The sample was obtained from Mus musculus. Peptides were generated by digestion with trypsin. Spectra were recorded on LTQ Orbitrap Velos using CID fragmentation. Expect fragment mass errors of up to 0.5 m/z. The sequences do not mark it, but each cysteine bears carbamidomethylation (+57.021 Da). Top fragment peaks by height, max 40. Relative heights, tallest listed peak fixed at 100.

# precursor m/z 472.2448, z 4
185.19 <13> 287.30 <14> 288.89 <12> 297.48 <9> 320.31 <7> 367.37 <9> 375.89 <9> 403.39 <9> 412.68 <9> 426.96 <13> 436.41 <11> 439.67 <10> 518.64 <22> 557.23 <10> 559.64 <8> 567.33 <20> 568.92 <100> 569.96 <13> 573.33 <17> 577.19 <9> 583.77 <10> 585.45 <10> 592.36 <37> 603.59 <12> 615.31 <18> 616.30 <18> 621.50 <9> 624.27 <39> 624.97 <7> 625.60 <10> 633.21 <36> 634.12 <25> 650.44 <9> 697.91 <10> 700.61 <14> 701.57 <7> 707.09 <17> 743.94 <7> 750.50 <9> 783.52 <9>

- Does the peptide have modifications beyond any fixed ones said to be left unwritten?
  Modified: yes (a heavy SILAC label on K1, a heavy SILAC label on K13 and a heavy SILAC label on R15).

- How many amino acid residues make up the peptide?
  15 residues long.

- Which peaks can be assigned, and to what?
  y_1 +R[Label:13C(6)15N(4)] 185.19
y_3 +K[Label:13C(6)15N(2)]D 436.41
y_4 +H 573.33
y_4++ 287.30
y_8++ 518.64
y_9++ +T 568.92
y_10++ +E 633.21
y_11++ +F 707.09
b_3 +K[Label:13C(6)15N(2)]HE 403.39
b_5 +AF 621.50
b_6 +E 750.50
b_6++ 375.89
b_9++ +TDF 557.23
y_10-H2O++ 624.27

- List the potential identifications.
  K[Label:13C(6)15N(2)]HEAFETDFTVHK[Label:13C(6)15N(2)]DR[Label:13C(6)15N(4)], very high

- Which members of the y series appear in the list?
  y1, y3, y4, y8, y9, y10 and y11.

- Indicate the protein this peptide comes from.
  Spectrin alpha chain, non-erythrocytic 1 (Sptan1, P16546), residues 1911 to 1925.

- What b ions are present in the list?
  b3, b5, b6 and b9.

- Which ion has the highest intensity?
  The peak at m/z 568.92 is assigned to y_9++, which represents the last 9 residues (TDFTVHKDR), charge 2+.